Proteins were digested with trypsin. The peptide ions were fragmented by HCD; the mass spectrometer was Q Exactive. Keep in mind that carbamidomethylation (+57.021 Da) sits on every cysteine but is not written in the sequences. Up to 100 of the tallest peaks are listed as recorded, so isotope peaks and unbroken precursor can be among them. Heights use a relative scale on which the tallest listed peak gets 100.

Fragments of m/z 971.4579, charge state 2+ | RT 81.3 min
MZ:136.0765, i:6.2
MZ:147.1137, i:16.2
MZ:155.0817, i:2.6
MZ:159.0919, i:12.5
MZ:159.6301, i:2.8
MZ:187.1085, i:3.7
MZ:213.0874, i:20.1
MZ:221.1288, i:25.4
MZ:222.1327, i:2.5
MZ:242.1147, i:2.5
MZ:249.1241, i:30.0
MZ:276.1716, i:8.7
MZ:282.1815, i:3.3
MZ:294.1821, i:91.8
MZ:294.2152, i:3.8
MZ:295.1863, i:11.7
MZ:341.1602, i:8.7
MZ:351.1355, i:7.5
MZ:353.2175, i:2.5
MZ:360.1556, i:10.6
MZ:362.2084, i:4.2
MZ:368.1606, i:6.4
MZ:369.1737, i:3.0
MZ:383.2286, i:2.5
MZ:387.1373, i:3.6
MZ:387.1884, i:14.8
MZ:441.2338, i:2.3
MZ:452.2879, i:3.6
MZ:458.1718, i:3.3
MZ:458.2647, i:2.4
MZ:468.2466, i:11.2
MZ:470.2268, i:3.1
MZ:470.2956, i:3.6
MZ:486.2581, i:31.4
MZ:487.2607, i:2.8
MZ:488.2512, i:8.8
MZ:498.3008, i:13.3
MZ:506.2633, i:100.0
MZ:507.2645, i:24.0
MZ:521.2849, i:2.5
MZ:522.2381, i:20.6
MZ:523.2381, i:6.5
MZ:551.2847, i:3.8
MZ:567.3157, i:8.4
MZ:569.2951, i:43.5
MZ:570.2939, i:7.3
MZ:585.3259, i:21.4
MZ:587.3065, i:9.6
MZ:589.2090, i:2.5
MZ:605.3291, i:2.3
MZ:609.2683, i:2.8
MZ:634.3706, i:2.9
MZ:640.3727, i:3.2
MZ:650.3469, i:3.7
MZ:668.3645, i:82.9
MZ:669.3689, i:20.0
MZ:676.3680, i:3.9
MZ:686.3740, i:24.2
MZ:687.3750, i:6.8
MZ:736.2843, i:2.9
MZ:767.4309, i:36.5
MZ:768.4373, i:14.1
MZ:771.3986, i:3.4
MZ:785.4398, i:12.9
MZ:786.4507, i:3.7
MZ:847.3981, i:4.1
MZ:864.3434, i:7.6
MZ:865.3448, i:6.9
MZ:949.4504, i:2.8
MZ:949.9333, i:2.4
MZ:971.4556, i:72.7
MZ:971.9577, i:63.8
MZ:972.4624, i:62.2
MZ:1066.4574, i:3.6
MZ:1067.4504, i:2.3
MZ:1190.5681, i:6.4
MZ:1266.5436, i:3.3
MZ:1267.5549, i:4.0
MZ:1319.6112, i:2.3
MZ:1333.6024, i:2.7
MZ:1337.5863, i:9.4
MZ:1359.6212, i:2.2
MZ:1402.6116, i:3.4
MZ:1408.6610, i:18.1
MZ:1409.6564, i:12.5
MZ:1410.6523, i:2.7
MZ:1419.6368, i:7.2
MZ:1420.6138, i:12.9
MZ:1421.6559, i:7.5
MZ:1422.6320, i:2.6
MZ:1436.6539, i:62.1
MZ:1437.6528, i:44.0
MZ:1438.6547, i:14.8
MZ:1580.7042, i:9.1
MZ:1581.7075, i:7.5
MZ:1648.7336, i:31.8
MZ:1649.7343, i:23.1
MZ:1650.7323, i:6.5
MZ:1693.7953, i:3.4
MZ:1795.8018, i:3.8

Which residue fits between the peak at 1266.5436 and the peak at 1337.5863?
A residue mass of 71.0371, that of alanine (A), matches the observed gap of 71.0427.

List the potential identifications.
TFICTENERDAVPDFK (99%)

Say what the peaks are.
506.2633 [y(4)]; 294.1821 [y(2)]; 971.4556 [p^2+]; 971.9577 [p^2+ isotope]; 972.4624 [p^2+ 2nd isotope]; 1436.6539 [b(12)]; 1437.6528 [b(12) isotope]; 1648.7336 [b(14)]; 249.1241 [b(2)]; 221.1288 [a(2)]; 507.2645 [y(4) isotope]; 1649.7343 [b(14) isotope]; 522.2381 [b(4)]; 213.0874 [internal PD]; 1408.6610 [a(12)]; 147.1137 [y(1)]; 1438.6547 [b(12) 2nd isotope]; 1409.6564 [a(12) isotope]; 295.1863 [y(2) isotope]; 360.1556 [internal PDF]; 1337.5863 [b(11)]; 1580.7042 [y(13)]; 488.2512 [y(4)-18]; 276.1716 [y(2)-18]; 1581.7075 [y(13) isotope]; 1419.6368 [b(12)-17]; 1650.7323 [b(14) 2nd isotope]; 523.2381 [b(4) isotope]; 362.2084 [b(3)]; 847.3981 [y(14)^2+]; 1267.5549 [b(10) isotope]; 676.3680 [y(6)]; 1795.8018 [b(15)]; 1693.7953 [y(14)]; 1266.5436 [b(10)]; 1410.6523 [a(12) 2nd isotope]; 222.1327 [a(2) isotope]; 605.3291 [y(5)]

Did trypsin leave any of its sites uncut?
The number of missed sites is 1: after R9.

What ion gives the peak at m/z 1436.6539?
The peak at m/z 1436.6539 is assigned to b(12), which represents the first 12 residues (TFICTENERDAV), charge 1+.

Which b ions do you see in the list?
b2, b3, b4, b10, b11, b12, b14 and b15.